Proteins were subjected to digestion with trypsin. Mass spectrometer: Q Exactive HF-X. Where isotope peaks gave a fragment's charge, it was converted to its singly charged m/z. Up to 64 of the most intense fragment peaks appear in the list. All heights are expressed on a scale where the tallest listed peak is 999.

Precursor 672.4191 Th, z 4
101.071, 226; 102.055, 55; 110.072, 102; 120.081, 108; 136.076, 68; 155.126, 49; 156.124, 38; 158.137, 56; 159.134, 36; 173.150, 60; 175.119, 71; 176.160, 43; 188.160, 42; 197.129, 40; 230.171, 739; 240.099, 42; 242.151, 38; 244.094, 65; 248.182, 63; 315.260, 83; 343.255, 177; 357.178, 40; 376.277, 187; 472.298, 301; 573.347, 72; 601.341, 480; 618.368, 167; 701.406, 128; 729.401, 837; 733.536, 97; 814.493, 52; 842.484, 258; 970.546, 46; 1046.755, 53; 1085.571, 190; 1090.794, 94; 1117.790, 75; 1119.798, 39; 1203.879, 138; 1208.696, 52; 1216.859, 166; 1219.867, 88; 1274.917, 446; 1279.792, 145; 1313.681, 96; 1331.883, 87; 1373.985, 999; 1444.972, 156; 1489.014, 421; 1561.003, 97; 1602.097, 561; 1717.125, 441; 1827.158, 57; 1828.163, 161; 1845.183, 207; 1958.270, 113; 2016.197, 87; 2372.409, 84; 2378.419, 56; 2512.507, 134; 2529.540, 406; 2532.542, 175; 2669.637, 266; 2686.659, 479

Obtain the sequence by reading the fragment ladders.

The precursor's neutral mass is 2685.647 Da, given m/z 672.4191 and charge 4+.

In the y series, reading runs from the C-terminus and begins at water plus a proton (19.018):
y1 376.277: +357.259 = K(+229.16)
y2 733.536: +357.259 = K(+229.16)
y3 1090.794: +357.258 = K(+229.16)
y4 1203.879: +113.085 = L/I
y5 1274.917: +71.038 = A
y6 1373.985: +99.068 = V
y7 1489.014: +115.029 = D
y8 1602.097: +113.083 = L/I
y9 1717.125: +115.028 = D
y10 1845.183: +128.058 = Q
y11 1958.270: +113.087 = L/I
From the last y ion to the intact peptide (MH+): 728.38 = a gap, left open

b ladder as read from the N-terminus, with a proton (1.007) as the base:
b1 343.255: +342.248 = L/I with the terminal +229.16
b2 472.298: +129.043 = E
b3 601.341: +129.043 = E
b4 729.401: +128.060 = Q
b5 842.484: +113.083 = L/I
b6 970.546: +128.062 = Q
b7 1085.571: +115.025 = D
b9 1313.681: +228.110 = a mass that would fit D + L/I, or E + V, or M + P

The matched sequence, (+229.16)-LEEQLQDLDVALK(+229.16)K(+229.16)K(+229.16), has a theoretical mass of 2685.645 Da. Caveat: nothing in these steps tells L from I.

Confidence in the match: almost certain
Fragment ions: 376.277 [y1 +K(+229.16)], 733.536 [y2 +K(+229.16)], 1090.794 [y3 +K(+229.16)], 1203.879 [y4 +L], 1274.917 [y5 +A], 1373.985 [y6 +V], 1489.014 [y7 +D], 1602.097 [y8 +L], 1717.125 [y9 +D], 1845.183 [y10 +Q], 1958.270 [y11 +L], 343.255 [b1 +(+229.16)-L], 472.298 [b2 +E], 601.341 [b3 +E], 729.401 [b4 +Q], 842.484 [b5 +L], 970.546 [b6 +Q], 1085.571 [b7 +D], 1313.681 [b9 +LD], 1827.158 [y10-H2O], 1828.163 [y10-NH3], 315.260 [a1], 573.347 [a3], 701.406 [a4], 814.493 [a5], 2686.659 [parent], 242.151 [int(QL)], 244.094 [int(QD)], 357.178 [int(LQD)], 101.071 [immonium Q], 102.055 [immonium E], 230.171 [whole tag]